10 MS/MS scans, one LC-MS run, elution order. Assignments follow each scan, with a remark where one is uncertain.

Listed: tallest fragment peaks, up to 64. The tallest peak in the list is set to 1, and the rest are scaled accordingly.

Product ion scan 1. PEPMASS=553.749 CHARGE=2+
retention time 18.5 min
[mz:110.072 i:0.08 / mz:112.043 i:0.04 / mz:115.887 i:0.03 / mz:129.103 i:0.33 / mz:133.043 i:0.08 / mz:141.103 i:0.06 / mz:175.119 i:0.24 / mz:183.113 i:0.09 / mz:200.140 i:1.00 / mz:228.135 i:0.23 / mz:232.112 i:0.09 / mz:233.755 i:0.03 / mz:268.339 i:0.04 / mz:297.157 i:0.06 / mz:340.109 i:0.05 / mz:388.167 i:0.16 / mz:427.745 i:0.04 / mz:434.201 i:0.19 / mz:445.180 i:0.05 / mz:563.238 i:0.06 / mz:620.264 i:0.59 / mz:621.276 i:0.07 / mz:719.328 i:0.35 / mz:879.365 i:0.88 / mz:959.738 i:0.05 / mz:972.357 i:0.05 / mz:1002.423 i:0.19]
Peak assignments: 133.04 is imm. C(cam), 175.12 is y1, 200.14 is a2, 228.14 is b2, 388.17 is b3, 434.20 is y4, 563.24 is y5, 620.26 is y6, 719.33 is y7, 879.37 is y8
Best candidate: NIC(cam)VGESGDR - 99%

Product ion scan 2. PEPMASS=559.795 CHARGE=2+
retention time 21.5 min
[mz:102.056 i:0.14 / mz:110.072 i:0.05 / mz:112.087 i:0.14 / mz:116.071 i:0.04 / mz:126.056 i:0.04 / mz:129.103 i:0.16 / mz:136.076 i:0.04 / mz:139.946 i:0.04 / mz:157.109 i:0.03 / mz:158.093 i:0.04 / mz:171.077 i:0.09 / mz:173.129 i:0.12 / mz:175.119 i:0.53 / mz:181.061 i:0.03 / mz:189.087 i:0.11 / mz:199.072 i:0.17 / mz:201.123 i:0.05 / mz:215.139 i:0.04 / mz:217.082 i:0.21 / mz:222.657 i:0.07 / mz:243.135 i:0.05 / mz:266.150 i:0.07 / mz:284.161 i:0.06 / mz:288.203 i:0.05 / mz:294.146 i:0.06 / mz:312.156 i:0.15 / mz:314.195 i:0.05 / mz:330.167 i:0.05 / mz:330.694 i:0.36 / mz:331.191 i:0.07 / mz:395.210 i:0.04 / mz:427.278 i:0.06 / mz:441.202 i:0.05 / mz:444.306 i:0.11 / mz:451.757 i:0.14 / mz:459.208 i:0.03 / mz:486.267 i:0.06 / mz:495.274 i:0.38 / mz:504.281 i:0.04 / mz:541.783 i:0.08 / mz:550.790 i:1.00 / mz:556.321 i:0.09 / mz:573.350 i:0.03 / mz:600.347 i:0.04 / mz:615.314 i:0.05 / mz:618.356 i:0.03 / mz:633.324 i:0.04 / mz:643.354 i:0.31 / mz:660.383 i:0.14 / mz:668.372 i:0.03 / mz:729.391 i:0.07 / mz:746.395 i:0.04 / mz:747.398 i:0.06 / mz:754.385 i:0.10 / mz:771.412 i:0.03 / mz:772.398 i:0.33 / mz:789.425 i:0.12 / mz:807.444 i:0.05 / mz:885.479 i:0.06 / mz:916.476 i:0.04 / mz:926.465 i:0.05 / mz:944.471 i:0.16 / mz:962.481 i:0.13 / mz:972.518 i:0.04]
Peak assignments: none made
Best candidate: unknown

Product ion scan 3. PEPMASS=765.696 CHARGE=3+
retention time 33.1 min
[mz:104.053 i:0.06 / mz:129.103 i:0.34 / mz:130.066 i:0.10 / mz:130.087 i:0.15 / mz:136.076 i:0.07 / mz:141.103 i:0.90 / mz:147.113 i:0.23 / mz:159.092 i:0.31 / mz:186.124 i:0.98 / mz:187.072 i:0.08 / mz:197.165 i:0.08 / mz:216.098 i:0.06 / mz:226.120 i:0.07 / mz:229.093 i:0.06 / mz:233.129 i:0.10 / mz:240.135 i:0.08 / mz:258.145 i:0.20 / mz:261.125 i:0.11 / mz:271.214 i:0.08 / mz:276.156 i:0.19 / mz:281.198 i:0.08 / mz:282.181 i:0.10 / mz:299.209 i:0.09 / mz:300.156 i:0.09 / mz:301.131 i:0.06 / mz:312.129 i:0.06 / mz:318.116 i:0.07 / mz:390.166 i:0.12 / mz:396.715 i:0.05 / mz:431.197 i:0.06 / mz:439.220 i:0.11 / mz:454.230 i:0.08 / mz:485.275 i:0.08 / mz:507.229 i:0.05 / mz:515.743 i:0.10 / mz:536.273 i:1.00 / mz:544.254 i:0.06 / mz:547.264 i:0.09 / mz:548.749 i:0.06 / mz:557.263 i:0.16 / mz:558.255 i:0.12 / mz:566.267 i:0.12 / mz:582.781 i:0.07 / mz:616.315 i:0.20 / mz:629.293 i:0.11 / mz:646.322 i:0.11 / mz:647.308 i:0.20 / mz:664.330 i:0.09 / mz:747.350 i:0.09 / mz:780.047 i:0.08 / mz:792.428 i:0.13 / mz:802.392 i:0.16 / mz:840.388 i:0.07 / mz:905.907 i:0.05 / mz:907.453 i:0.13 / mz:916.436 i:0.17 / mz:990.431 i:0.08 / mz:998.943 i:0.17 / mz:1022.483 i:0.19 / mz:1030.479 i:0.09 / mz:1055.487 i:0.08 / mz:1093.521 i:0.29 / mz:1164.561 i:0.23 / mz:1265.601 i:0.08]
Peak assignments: 104.05 is imm. M, 129.10 is y1-H2O, 130.09 is y1-NH3, 136.08 is imm. Y, 141.10 is b2-H2O^2, 147.11 is y1, 159.09 is imm. W, 186.12 is b1, 187.07 is int(GE), 216.10 is int(NT), 226.12 is int(QP), 229.09 is int(NN), 233.13 is int(PY-CO), 258.15 is y2-H2O, 261.13 is int(PY), 271.21 is a2, 276.16 is y2, 281.20 is b2-H2O, 282.18 is b2-NH3, 299.21 is b2, 300.16 is int(LGE), 301.13 is int(WN), 390.17 is int(PYE), 396.72 is y6^2, 431.20 is int(LGEM), 439.22 is y3, 454.23 is y7^2, 485.28 is b4, 507.23 is b8-NH3^2, 515.74 is b8^2, 536.27 is y4, 547.26 is y9^2, 557.26 is b9-H2O^2, 566.27 is b9^2, 582.78 is y10^2, 616.32 is b5, 646.32 is y5-H2O, 647.31 is y5-NH3, 664.33 is y5, 747.35 is y13^2, 792.43 is y6, 802.39 is b6, 840.39 is y14^2, 905.91 is y15^2, 907.45 is y7, 916.44 is b7, 990.43 is y17-NH3^2, 998.94 is y17^2, 1022.48 is y8, 1030.48 is b8, 1055.49 is y18^2, 1093.52 is y9, 1164.56 is y10, 1265.60 is y11
Best candidate: (cam)-KLGEMWNNTAADDKQPYEK - 90%

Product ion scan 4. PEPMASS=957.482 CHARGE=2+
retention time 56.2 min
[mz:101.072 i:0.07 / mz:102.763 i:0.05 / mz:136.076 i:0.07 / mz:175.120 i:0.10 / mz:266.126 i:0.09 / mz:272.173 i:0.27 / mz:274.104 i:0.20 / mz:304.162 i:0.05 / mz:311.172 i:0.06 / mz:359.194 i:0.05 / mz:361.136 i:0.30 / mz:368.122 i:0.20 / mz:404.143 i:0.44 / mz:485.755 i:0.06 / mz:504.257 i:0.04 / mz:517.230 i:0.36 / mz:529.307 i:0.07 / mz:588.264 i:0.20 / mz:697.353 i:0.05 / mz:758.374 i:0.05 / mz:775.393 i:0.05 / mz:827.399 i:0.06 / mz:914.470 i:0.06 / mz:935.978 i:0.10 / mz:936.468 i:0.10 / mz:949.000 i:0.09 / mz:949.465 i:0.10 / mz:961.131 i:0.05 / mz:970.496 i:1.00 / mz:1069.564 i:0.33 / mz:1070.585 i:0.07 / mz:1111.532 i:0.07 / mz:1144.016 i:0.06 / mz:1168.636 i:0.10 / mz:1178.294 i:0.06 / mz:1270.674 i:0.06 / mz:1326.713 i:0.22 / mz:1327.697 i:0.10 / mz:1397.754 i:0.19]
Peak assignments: 175.12 is y1, 272.17 is y2, 274.10 is int(TGD), 404.14 is b4, 517.23 is b5, 529.31 is y4, 588.26 is b6, 827.40 is b9-H2O, 970.50 is y8, 1069.56 is y9, 1168.64 is y10, 1326.71 is y12, 1397.75 is y13
Best candidate: (carb)-STGDIAGTVVPETNKEPR - 90%

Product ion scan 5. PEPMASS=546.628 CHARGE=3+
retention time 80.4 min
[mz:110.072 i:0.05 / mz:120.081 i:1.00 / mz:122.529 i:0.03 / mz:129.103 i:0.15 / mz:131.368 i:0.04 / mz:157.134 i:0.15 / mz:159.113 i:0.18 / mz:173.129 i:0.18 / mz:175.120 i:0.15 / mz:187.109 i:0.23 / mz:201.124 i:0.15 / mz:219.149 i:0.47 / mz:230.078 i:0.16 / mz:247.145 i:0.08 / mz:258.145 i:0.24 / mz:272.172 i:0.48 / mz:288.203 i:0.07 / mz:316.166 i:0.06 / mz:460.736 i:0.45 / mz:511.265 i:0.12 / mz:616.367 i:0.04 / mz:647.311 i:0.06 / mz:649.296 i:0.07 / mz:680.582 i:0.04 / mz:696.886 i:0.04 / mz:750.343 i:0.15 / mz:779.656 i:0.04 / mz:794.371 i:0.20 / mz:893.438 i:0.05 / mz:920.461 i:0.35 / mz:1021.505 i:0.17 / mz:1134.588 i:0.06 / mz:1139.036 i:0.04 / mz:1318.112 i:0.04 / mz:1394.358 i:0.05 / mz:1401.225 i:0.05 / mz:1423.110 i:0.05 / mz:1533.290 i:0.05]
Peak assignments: 110.07 is imm. H, 120.08 is imm. F, 159.11 is int(SV-CO), 175.12 is y1, 187.11 is int(SV), 219.15 is a2, 247.15 is b2, 258.15 is int(SVA), 272.17 is y2, 316.17 is b3-H2O, 460.74 is y7^2, 511.27 is y8^2, 649.30 is int(PDH(cam)LE), 920.46 is y7, 1021.51 is y8, 1134.59 is y9
Best candidate: VFSVAITPDH(cam)LEPR - 30%; alternatively VFSVAITPDHLE(cam)PR - 5%
The site of the modification is ambiguous.

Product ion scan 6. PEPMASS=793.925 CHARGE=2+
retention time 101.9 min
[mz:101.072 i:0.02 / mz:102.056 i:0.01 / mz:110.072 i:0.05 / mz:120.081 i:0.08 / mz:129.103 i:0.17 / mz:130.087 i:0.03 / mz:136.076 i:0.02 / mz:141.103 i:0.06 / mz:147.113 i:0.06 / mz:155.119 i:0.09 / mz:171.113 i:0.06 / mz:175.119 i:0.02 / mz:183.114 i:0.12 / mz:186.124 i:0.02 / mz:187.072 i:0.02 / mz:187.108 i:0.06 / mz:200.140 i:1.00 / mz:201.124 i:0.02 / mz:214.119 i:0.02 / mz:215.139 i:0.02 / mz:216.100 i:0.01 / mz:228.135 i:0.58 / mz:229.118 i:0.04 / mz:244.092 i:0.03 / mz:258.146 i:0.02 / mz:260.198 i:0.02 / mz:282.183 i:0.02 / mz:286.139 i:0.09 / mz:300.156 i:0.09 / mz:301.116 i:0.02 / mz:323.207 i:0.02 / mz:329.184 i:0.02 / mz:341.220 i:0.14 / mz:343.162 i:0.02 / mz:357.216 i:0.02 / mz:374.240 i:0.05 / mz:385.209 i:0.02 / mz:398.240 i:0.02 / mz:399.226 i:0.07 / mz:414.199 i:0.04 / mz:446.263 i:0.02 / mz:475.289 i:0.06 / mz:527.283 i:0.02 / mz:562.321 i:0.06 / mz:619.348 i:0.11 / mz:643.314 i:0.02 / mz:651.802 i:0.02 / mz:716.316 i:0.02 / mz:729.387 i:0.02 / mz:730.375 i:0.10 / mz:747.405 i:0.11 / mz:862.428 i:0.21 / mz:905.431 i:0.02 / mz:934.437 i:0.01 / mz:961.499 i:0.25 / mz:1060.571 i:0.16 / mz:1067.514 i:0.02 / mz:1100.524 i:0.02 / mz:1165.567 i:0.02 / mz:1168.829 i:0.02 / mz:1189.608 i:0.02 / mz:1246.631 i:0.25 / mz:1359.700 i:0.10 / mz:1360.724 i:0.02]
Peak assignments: 101.07 is imm. Q, 102.06 is imm. E, 129.10 is y1-H2O, 130.09 is y1-NH3, 147.11 is y1, 171.11 is int(IG), 187.07 is int(GE), 200.14 is a2, 201.12 is int(EV-CO), 216.10 is int(TN), 228.14 is b2, 229.12 is int(EV), 244.09 is int(DQ), 260.20 is y2, 286.14 is int(GEV), 300.16 is int(IGE), 301.12 is int(DQG), 323.21 is b3-H2O, 329.18 is int(TNL), 341.22 is b3, 343.16 is int(VDQ), 357.22 is y3-NH3, 374.24 is y3, 385.21 is int(GEVV), 398.24 is b4, 399.23 is int(IGEV), 475.29 is y4, 527.28 is b5, 562.32 is y5, 619.35 is y6, 729.39 is y7-H2O, 730.38 is y7-NH3, 747.41 is y7, 862.43 is y8, 961.50 is y9, 1060.57 is y10, 1189.61 is y11, 1246.63 is y12
Best candidate: NIIGEVVDQGSTNLK - 99%

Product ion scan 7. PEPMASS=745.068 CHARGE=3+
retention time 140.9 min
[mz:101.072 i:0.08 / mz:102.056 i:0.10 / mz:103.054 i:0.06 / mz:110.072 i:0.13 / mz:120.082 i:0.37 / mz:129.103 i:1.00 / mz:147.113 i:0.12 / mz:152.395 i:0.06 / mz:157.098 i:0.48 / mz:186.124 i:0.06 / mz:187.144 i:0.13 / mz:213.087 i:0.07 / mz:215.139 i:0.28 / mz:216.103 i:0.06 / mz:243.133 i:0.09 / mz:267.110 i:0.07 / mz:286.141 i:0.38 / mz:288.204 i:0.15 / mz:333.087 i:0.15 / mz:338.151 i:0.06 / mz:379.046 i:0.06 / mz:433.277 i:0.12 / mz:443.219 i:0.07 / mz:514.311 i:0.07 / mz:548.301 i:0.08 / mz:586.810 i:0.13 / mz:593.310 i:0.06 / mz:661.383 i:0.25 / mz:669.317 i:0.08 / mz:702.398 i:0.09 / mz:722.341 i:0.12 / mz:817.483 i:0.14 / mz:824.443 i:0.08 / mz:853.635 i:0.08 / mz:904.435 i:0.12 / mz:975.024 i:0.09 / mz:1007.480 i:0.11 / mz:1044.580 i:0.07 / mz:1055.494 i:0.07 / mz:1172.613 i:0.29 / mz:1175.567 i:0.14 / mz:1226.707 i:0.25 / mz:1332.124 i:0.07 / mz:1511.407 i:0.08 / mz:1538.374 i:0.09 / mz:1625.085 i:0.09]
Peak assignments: 101.07 is imm. Q, 102.06 is imm. E, 110.07 is imm. H, 129.10 is a1, 147.11 is y1, 157.10 is b1, 186.12 is int(GK), 215.14 is int(EL-CO), 243.13 is int(EL), 267.11 is int(HE), 286.14 is b2, 433.28 is y4, 548.30 is y5, 661.38 is y6, 817.48 is y8, 1007.48 is b9, 1175.57 is b11, 1226.71 is y12
Best candidate: (carb)-LEAELAAHEPAIQGVLDTGKK - 35%

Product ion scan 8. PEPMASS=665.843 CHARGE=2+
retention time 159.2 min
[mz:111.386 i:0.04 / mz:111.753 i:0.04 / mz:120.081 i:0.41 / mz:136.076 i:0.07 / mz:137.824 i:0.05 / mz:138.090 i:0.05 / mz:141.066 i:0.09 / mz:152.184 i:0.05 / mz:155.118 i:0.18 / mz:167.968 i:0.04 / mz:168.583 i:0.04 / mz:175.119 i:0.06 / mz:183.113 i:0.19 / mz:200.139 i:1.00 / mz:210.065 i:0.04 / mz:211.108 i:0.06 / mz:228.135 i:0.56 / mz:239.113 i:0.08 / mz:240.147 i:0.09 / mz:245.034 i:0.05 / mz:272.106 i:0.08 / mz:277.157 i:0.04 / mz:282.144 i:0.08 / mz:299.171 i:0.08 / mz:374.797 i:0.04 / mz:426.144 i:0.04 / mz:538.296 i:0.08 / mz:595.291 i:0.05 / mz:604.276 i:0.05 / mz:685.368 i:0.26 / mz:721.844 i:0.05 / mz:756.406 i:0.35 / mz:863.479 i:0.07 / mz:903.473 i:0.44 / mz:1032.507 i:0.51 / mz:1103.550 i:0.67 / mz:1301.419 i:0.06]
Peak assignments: 120.08 is imm. F, 136.08 is imm. Y, 175.12 is y1, 200.14 is a2, 211.11 is b2-NH3, 228.14 is b2, 277.16 is int(LY), 282.14 is b3-NH3, 299.17 is b3, 538.30 is y4, 685.37 is y5, 756.41 is y6, 903.47 is y7, 1032.51 is y8, 1103.55 is y9
Best candidate: NLAEFAFSLYR - 99%

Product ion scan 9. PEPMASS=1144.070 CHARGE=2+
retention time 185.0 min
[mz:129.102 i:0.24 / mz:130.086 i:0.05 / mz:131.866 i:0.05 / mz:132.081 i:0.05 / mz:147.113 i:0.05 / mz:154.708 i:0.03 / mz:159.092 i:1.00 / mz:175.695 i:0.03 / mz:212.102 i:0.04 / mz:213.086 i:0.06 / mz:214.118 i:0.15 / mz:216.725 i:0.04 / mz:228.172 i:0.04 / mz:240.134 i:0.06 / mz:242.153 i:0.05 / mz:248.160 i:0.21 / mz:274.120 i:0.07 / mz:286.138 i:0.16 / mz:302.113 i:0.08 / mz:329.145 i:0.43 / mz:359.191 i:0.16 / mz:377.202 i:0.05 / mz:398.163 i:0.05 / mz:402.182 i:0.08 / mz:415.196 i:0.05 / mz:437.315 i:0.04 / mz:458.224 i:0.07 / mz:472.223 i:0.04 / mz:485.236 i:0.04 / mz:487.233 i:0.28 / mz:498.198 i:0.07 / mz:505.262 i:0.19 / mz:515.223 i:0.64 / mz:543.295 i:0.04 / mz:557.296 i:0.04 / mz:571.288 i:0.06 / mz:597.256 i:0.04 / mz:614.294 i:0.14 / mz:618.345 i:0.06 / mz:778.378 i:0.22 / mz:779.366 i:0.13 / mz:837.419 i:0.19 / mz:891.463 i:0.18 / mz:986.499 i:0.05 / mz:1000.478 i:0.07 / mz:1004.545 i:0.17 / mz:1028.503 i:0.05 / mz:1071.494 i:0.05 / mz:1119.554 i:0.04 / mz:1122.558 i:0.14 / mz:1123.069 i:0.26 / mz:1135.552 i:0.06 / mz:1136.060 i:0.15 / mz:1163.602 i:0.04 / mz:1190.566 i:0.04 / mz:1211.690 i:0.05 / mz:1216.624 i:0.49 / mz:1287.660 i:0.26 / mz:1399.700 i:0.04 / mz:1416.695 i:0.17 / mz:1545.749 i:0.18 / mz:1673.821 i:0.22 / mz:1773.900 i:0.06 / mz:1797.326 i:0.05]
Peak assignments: 129.10 is y1-H2O, 130.09 is y1-NH3, 147.11 is y1, 159.09 is imm. W, 213.09 is int(PD), 214.12 is b2, 228.17 is int(VK), 248.16 is y2, 274.12 is int(LC(cam)), 302.11 is int(DW), 329.15 is b3, 359.19 is y3-H2O, 377.20 is y3, 402.18 is int(C(cam)LQ), 415.20 is int(LDW), 458.22 is int(KEEA), 487.23 is a4, 505.26 is y4, 515.22 is b4, 543.30 is int(WVKE), 614.29 is b5, 618.35 is y5, 778.38 is y6, 837.42 is y14^2, 891.46 is y7, 1000.48 is b8, 1004.55 is y8, 1028.50 is y17-H2O^2, 1071.49 is b9, 1119.55 is y9, 1135.55 is precursor-NH3^2, 1136.06 is precursor-NH3^2 M+1, 1216.62 is y10, 1287.66 is y11, 1399.70 is y12-NH3, 1416.70 is y12, 1545.75 is y13, 1673.82 is y14
Best candidate: (carb)-GLDWVKEEAPDILC(cam)LQETK - 90%

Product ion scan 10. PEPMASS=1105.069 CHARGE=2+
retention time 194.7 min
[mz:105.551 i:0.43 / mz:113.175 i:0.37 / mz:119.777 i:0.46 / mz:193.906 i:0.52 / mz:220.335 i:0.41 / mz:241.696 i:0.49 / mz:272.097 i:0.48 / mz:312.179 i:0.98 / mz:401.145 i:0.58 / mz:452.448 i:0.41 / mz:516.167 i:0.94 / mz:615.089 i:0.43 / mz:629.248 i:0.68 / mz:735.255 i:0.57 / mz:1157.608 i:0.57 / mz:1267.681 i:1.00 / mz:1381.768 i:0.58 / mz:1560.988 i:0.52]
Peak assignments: 272.10 is b2, 312.18 is y2, 401.15 is b3, 516.17 is b4, 629.25 is b5, 1267.68 is y11
Best candidate: (carb)-NNEDISIIPPLFTVSVDHR - 40%

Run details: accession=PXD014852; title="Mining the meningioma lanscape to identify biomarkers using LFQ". The analysed material came from Homo sapiens. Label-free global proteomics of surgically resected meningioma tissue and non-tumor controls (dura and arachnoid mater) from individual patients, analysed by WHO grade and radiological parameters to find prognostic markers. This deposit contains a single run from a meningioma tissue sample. Sample conditions: material: brain tumor tissue; clinical group: meningioma. Protein digestion was performed with trypsin. For these measurements the instrument was Q Exactive and fragmentation was done by HCD.